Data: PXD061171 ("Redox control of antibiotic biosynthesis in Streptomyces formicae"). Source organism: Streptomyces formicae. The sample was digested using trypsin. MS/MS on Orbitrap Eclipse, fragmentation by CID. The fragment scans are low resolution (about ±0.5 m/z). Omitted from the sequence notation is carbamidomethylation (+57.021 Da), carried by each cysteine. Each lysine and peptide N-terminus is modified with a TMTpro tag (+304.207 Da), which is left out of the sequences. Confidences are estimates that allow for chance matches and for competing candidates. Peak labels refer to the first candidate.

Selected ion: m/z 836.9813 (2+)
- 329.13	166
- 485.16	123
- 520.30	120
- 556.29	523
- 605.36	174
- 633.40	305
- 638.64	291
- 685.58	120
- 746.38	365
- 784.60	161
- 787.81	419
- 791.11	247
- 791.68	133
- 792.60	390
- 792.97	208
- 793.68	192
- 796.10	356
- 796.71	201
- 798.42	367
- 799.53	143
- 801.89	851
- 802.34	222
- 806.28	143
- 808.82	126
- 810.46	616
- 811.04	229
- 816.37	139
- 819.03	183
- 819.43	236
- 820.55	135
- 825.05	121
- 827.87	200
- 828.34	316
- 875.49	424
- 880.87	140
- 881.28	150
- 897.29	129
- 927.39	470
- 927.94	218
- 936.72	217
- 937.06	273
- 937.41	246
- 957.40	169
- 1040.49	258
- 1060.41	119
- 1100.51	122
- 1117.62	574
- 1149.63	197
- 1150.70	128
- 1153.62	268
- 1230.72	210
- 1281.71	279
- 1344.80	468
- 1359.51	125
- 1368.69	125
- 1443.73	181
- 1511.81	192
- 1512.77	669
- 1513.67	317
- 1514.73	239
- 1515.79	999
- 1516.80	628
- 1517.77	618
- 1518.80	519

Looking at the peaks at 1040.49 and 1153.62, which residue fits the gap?
The residue mass of leucine or isoleucine (L/I) is 113.08, which matches the gap of 113.13.

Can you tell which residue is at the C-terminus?
Arginine, symbol R.

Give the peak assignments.
- 329.13: y3 +PGR
- 556.29: y5 +LN
- 798.42: y7 +LE
- 927.39: y8 +E
- 1040.49: y9 +I
- 1153.62: y10 +L
- 1281.71: y11 +Q
- 520.30: b2 +SQ
- 633.40: b3 +L
- 746.38: b4 +I
- 875.49: b5 +E
- 1117.62: b7 +LE
- 1230.72: b8 +L
- 1344.80: b9 +N
- 1100.51: b7-NH3
- 605.36: a3
- 828.34: p-H2O^2
- 799.53: y7+i

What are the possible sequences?
SQLIELELNPGR - 99%

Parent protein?
DNA replication and repair protein RecF (recF, A0ABY3WUB8), residues 80 to 91.